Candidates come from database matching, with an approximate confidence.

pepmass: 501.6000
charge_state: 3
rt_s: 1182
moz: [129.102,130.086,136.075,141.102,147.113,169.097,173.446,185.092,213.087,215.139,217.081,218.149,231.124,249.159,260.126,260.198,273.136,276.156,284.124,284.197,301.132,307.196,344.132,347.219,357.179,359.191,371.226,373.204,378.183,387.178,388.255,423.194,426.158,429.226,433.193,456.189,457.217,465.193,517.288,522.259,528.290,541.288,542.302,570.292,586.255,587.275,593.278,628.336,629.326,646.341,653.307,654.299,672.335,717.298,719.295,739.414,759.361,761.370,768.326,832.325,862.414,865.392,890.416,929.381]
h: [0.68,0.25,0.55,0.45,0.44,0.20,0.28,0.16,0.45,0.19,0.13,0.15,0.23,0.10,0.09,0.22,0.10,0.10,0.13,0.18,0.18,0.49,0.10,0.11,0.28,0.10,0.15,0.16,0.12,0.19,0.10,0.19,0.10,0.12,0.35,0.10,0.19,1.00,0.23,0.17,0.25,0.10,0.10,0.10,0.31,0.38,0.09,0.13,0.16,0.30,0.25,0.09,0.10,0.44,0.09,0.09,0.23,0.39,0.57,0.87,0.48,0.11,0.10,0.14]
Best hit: VKHYITDEEQLK
Reliability: almost certain, 99%
Modified residues: none
Calculated monoisotopic mass: 1501.7777 Da
Cleavages seen: 8 of 11
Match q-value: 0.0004
From protein: Galactokinase (galK, Q8RHD0)
Protein's organism: Fusobacterium nucleatum
Explained peaks: [(147.113, "y1"), (260.198, "y2"), (388.255, "y3"), (517.288, "y4"), (646.341, "y5"), (761.370, "y6"), (862.414, "y7"), (528.290, "b4"), (429.226, "b7++"), (129.102, "y1-H2O"), (130.086, "y1-NH3"), (371.226, "y3-NH3"), (628.336, "y5-H2O"), (629.326, "y5-NH3"), (423.194, "y7-NH3++"), (347.219, "b3-H2O"), (136.075, "Imm-Y")]
Looks chimeric with: APDMYM(ox)EK (2+, m/z 500.71): b2 169.097, y2 276.156, b3 284.124, y4 586.255, y5 717.298, y6 832.325

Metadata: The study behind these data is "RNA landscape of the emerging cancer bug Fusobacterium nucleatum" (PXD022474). In terms of species, the sample is from Fusobacterium nucleatum subsp. nucleatum ATCC 23726. Recorded for this sample: strain: ATCC 23726. Proteolytic enzyme: trypsin. Mass spectrometer Orbitrap Fusion, fragmentation HCD.